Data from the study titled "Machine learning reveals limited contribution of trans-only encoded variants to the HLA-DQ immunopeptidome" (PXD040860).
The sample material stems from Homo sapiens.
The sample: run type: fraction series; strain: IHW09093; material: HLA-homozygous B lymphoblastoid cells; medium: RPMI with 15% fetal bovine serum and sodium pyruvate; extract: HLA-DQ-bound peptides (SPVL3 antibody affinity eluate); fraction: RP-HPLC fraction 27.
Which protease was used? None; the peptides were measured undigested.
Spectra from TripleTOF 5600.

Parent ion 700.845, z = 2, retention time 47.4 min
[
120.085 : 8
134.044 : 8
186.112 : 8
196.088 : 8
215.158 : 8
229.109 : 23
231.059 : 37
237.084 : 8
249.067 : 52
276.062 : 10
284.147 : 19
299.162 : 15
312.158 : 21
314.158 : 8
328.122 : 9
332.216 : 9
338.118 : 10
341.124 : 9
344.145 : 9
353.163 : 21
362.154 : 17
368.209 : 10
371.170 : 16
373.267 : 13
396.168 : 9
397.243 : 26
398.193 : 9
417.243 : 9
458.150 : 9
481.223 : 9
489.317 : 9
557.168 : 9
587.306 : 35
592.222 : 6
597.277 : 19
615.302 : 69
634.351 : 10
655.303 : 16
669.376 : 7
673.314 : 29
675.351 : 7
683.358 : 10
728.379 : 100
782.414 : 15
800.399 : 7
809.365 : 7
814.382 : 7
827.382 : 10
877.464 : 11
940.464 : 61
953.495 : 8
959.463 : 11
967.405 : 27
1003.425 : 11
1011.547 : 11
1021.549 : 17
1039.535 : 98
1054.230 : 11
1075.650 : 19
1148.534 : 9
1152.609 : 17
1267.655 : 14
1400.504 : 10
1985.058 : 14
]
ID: LPWSMLPDVIDD (0.99)
Explained intensity: 58%
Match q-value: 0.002
Protein match: Sodium-dependent lysophosphatidylcholine symporter 1 (MFSD2A, Q8NA29)
Taxon: Homo sapiens
Observed mass: 1399.675 Da
Residues whose order the peaks leave open: L1-M5, P7-D8
Annotation: y1 at 134.044, y2-H2O at 231.059, y2 at 249.067, PDV internal at 312.158, y3-H2O at 344.145, PWS-H2O internal at 353.163, y3 at 362.154, PWS internal at 371.170, a5 at 587.306, b5-H2O at 597.277, b5 at 615.302, y6-H2O at 655.303, y6 at 673.314, b6 at 728.379, b8 at 940.464, a9 at 1011.547, b9-H2O at 1021.549, b9 at 1039.535, b10 at 1152.609, b11 at 1267.655